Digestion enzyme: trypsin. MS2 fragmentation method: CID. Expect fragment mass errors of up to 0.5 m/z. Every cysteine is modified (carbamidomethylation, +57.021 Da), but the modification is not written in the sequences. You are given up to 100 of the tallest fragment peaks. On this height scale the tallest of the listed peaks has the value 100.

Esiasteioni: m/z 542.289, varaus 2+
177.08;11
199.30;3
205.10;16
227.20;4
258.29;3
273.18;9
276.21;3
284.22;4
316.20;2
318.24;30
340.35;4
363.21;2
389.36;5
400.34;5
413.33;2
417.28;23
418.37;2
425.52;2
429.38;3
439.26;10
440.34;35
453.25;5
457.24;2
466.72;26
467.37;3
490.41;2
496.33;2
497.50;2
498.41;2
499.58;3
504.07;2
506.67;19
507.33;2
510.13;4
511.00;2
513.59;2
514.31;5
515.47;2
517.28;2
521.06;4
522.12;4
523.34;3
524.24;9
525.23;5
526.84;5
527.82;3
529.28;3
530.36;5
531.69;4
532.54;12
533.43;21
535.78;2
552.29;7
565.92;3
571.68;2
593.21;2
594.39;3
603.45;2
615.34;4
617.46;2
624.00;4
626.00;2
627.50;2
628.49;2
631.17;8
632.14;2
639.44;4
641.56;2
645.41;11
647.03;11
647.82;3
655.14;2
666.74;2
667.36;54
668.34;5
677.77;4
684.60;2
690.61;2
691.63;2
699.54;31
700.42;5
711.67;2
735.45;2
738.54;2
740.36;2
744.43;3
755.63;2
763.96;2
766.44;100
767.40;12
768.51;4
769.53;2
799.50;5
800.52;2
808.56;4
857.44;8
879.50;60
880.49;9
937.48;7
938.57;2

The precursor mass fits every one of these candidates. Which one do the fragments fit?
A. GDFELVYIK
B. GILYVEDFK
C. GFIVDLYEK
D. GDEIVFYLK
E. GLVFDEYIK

Chosen: C (GFIVDLYEK).

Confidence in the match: firm
Peak identities: 276.21 is y(2); 439.26 is y(3); 552.29 is y(4); 667.36 is y(5); 766.44 is y(6); 879.50 is y(7); 440.34 is y(7)++; 205.10 is b(2); 318.24 is b(3); 417.28 is b(4); 645.41 is b(6); 808.56 is b(7); 937.48 is b(8); 514.31 is b(5)-H2O; 177.08 is a(2); 533.43 is p-H2O++; 418.37 is b(4) iso1; 668.34 is y(5) iso1; 767.40 is y(6) iso1; 880.49 is y(7) iso1; 938.57 is b(8) iso1